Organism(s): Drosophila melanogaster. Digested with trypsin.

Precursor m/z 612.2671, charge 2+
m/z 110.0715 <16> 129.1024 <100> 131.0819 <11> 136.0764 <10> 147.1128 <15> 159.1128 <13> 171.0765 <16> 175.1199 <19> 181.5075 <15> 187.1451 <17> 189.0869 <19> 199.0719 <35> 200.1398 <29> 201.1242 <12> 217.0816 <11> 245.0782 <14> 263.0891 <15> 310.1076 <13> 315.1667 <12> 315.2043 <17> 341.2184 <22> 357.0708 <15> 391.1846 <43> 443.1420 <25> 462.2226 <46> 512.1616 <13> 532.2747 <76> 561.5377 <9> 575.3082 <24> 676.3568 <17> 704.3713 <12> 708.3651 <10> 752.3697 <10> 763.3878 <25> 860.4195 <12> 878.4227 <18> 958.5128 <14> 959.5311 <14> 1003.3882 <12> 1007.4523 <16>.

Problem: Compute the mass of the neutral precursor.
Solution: 1222.520 Da, from (m/z − 1.00728) × 2.

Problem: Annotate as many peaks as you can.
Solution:
263.0891,y(2)+
391.1846,y(3)+
462.2226,y(4)+
575.3082,y(5)+
676.3568,y(6)+
763.3878,y(7)+
878.4227,y(8)+
1007.4523,y(9)+
217.0816,b(2)+
245.0782,y(2)-H2O+
199.0719,b(2)-H2O+
443.1420,b(4)-H2O+
189.0869,a(2)+
315.1667,internal-AKD

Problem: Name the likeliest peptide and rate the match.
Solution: ESEDSTLAKDE
Posterior probability: 0.99

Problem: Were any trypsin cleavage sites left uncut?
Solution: The peptide has 1, after K9.

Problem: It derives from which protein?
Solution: SD16942p (BEAF-32-RA, D0IQ89), residues 296 to 306 (not unique: other genes encoding it, 1).

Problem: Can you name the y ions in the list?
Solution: y2, y3, y4, y5, y6, y7, y8 and y9.

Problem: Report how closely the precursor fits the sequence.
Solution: Error in ppm: -0.4 (calculated m/z 612.2673).